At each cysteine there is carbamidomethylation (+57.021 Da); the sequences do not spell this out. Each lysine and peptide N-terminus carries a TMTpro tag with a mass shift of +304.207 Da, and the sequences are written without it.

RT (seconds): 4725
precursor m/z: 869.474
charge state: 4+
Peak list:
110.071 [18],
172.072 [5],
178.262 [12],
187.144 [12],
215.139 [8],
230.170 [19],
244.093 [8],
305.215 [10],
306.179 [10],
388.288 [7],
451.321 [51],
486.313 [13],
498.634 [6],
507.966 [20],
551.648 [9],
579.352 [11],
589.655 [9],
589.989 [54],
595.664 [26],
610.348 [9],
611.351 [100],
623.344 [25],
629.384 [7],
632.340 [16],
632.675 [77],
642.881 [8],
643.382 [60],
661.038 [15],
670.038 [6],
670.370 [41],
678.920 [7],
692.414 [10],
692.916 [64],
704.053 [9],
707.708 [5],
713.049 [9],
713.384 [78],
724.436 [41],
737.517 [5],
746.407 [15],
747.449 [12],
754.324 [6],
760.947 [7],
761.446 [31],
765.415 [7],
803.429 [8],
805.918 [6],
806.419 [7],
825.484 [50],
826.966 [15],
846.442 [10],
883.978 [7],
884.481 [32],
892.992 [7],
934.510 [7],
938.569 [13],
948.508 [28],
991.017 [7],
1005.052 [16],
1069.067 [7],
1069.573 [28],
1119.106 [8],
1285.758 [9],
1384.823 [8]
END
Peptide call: KAYWQVHMDQLEVGNELTLCK
How sure: 99%
Alternatives: n/a
Mods: only the fixed ones
Chemical formula: C137[13C]21H251N33[15N]6O43S2
Calculated mass: 3473.8621 Da
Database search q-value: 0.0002
Stretches of unproven order: A2-Y3
Peaks accounted for:
mz,ion
110.071,Imm-H
172.072,GN internal
187.144,LT-CO internal
215.139,LT internal
244.093,DQ internal
305.215,cleaved tag
306.179,y2++
451.321,y1+
486.313,b3++
507.966,b7+++
551.648,b8+++
579.352,b4++
589.989,b9+++
611.351,y2+
632.675,b10+++
643.382,b5++
670.370,b11+++
692.916,b6++
713.384,b12+++
724.436,y3+
737.517,b1+
746.407,b13+++
761.446,b7++
765.415,b14+++
803.429,b15+++
825.484,y4+
826.966,b8++
846.442,b16+++
884.481,b9++
938.569,y5+
948.508,b10++
1005.052,b11++
1069.573,b12++
1119.106,b13++
1285.758,b5+
1384.823,b6+

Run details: Organism(s): Mus musculus. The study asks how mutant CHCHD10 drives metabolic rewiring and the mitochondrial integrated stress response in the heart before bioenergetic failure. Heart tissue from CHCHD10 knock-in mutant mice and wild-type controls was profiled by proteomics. Sample details: material: heart. Peptides were generated by digestion with trypsin. The spectra come from Orbitrap Fusion Lumos, and fragmentation was by HCD.